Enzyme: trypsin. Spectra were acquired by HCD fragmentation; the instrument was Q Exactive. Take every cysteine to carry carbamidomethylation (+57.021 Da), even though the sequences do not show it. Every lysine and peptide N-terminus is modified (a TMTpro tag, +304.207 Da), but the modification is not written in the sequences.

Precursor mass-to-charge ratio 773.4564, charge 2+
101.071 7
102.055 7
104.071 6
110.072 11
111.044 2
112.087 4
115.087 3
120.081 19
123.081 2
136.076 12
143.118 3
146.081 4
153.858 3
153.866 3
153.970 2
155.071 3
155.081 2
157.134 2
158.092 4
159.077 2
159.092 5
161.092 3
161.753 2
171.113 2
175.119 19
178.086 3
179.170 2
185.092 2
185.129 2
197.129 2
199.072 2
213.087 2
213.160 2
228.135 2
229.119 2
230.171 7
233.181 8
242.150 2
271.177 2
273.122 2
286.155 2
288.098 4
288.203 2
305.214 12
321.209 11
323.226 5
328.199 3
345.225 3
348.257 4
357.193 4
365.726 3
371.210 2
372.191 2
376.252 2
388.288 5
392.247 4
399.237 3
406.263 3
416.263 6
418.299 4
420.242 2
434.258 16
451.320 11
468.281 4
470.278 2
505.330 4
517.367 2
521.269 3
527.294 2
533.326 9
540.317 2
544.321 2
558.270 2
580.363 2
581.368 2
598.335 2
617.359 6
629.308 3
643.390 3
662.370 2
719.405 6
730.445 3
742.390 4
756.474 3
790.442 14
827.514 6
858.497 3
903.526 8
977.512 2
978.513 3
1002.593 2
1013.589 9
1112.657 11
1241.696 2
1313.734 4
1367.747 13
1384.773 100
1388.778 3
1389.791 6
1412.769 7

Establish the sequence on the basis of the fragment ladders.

The precursor's neutral mass is 1544.898 Da, given m/z 773.4564 and charge 2+.

y fragments, read from the C-terminus, starting with one water and one proton (19.018):
y1 175.119: +156.101 = R
y2 288.203: +113.084 = L/I
y3 345.225: +57.022 = G
y4 416.263: +71.038 = A
y5 544.321: +128.058 = Q
y6 643.390: +99.069 = V
y7 756.474: +113.084 = L/I
y8 827.514: +71.040 = A
y9 1013.589: +186.075 = W
y10 1112.657: +99.068 = V
Taking the last y ion from MH+ leaves 433.25 = E with the terminal +304.21

Series: b; read from: N-terminus; start: a proton (1.007):
b1 434.258: +433.251 = E with the terminal +304.21
b2 533.326: +99.068 = V
b3 719.405: +186.079 = W
b4 790.442: +71.037 = A
b5 903.526: +113.084 = L/I
b6 1002.593: +99.067 = V

The match is the peptide EVWALVQAGIR. Its calculated mass is 1544.900 Da. The ladders do not distinguish L from I.

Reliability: 0.99
Assignments: imm(Q) = 101.071, imm(E) = 102.055, imm(R-NH3) = 112.087, y1-NH3 = 158.092, imm(W) = 159.092, y1 = 175.119, internal AGI = 242.150, y2-NH3 = 271.177, y2 = 288.203, cleaved tag = 305.214, y3-NH3 = 328.199, y3 = 345.225, internal VWA = 357.193, internal WAL = 371.210, y4-NH3 = 399.237, a1 = 406.263, y4 = 416.263, b1 = 434.258, internal VWAL = 470.278, a2 = 505.330, y5-NH3 = 527.294, b2 = 533.326, y5 = 544.321, y6 = 643.390, b3 = 719.405, y7 = 756.474, b4 = 790.442, y8 = 827.514, b5 = 903.526, b6 = 1002.593, y9 = 1013.589, y10 = 1112.657, b9-NH3 = 1241.696